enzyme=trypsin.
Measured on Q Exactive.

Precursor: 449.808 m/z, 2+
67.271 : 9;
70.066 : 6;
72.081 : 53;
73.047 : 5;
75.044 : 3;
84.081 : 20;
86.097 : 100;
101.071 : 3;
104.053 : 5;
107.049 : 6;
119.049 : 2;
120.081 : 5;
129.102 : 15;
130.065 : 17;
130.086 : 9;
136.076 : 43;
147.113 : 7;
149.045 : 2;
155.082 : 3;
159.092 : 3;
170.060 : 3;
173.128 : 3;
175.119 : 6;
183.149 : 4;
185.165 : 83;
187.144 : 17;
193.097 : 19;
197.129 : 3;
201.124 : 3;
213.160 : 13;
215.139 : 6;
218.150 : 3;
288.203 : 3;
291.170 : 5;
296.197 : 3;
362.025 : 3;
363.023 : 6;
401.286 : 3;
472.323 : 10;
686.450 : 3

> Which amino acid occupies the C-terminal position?
R = arginine.

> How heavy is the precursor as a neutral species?
Taking the proton mass 1.00728 off the m/z and then multiplying by 2 gives 897.601 Da.

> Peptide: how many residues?
8 residues in total.

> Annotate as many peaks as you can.
175.12 y1 | 288.20 y2 | 401.29 y3 | 472.32 y4 | 686.45 y6 | 213.16 b2 | 296.20 b3-H2O | 185.17 a2 | 173.13 internal VT-CO | 187.14 internal TL-CO | 197.13 internal TL-H2O | 201.12 internal VT | 215.14 internal TL | 72.08 immonium V | 86.10 immonium L/I

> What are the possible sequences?
1) LVTLAILR (confident)

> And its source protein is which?
DNA repair protein RecN (recN, A0A0B6AKN6), residues 113 to 120.

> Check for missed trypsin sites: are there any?
None.